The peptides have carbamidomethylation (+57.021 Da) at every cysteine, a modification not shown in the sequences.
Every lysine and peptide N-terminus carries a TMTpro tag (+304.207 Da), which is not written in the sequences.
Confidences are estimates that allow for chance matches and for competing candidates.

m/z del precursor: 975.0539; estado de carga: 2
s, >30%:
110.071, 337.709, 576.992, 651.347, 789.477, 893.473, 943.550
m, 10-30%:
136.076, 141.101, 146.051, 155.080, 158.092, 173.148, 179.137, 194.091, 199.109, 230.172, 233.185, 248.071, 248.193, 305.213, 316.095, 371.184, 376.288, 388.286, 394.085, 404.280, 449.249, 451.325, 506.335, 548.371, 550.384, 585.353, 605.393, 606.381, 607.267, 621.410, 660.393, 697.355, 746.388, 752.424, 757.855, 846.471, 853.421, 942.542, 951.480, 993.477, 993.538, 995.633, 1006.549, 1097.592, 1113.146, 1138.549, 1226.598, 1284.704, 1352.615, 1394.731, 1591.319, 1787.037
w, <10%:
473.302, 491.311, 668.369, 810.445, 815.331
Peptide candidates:
#1 VSCLEIPGPSGPK [99%]
Chemical formula: C74[13C]14H147N17[15N]4O25S; Calculated mass: 1948.0949 Da; Precursor mass error: -0.8 ppm; Explained intensity: 38%; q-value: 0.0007; Protein match: Collagen alpha-2(VI) chain (COL6A2, P12110); Neutral mass: 1948.093 Da; Order taken from the database: L4-E5, P7-G8, P9-S10
Explained peaks: 451.33 (y1) | 548.37 (y2) | 605.39 (y3) | 789.48 (y5) | 943.55 (y7) | 404.28 (b1) | 491.31 (b2) | 651.35 (b3) | 893.47 (b5) | 1006.55 (b6) | 473.30 (b2-H2O) | 376.29 (a1) | 305.21 (tag ion)

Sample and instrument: The biological source of the sample is Homo sapiens. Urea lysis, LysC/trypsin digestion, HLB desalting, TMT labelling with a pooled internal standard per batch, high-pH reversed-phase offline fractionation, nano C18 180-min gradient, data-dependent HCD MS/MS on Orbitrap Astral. The digestion used trypsin. Mass spectrometer: Orbitrap Astral. Fragmentation method: HCD.